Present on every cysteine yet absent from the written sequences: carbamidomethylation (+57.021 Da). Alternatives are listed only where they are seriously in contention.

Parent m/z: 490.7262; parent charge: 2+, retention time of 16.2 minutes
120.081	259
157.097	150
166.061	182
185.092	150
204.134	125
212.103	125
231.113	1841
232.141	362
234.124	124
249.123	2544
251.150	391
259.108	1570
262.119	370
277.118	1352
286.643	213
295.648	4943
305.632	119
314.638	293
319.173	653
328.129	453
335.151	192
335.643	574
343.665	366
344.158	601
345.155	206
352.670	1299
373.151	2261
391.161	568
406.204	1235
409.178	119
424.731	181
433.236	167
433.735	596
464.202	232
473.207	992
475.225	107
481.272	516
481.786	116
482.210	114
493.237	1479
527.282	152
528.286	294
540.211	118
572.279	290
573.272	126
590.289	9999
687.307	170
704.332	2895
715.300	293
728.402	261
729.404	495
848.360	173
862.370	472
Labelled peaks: {"immonium F": 120.08, "PS-CO internal": 157.10, "PS internal": 185.09, "NP internal": 212.10, "y_2": 232.14, "FN-CO internal": 234.12, "a_2": 249.12, "b_2-H2O": 259.11, "FN internal": 262.12, "b_2": 277.12, "y_6-H2O++": 286.64, "y_6++": 295.65, "y_3": 319.17, "y_7-H2O++": 343.67, "y_7-NH3++": 344.16, "y_7++": 352.67, "b_3-H2O": 373.15, "b_3": 391.16, "y_4": 406.20, "y_5-H2O": 475.23, "precursor-NH3++": 482.21, "y_5": 493.24, "y_6-H2O": 572.28, "y_6": 590.29, "y_7-NH3": 687.31, "y_7": 704.33}
Interpretation: EFNPSSSGR
Estimated confidence: 99%
Modifications: none
Formula: C40H61N13O16
Calculated mass: 979.4359 Da
Matched intensity: 78%
Backbone bonds with an ion: 6 of 8

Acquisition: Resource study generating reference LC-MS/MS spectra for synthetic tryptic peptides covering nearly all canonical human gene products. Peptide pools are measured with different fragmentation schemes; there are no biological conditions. The sample: run type: standard. The fragmentation method was HCD. The sample consists of synthetic peptides.